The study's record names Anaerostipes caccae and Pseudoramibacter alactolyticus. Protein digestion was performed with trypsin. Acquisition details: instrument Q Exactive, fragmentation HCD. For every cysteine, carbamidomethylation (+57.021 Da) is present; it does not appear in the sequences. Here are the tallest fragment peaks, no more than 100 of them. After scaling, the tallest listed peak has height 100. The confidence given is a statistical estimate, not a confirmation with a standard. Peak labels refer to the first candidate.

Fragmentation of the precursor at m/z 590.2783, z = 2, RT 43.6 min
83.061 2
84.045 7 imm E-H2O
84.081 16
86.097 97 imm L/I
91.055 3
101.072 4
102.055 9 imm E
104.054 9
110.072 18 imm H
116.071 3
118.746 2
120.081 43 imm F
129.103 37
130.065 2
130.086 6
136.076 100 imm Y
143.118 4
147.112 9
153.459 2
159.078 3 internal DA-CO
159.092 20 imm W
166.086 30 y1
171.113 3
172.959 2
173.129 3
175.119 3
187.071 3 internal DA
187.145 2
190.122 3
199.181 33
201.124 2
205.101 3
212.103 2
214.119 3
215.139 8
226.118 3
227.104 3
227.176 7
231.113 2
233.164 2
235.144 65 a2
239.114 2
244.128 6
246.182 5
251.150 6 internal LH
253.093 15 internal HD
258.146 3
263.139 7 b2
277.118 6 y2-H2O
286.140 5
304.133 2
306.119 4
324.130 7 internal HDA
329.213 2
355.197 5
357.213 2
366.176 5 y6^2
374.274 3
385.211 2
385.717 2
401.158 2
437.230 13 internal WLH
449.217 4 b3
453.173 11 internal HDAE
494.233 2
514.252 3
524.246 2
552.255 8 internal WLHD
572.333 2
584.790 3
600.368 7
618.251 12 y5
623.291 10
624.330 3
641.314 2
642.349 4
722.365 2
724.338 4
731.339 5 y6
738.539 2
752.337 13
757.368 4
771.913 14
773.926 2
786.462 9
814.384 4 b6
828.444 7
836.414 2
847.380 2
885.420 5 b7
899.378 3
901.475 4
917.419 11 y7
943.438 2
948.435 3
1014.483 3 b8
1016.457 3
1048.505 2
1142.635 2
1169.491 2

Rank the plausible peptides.
YVWLHDAEF
Probability: 99%

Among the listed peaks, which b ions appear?
b2, b3, b6, b7 and b8.

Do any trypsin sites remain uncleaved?
No missed sites.

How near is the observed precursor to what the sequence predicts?
The computed m/z is 590.2771; the error is therefore +2.0 ppm.

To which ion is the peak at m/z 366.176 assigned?
Ion y6^2 is the peak at m/z 366.176: the last 6 residues (LHDAEF), charge 2+.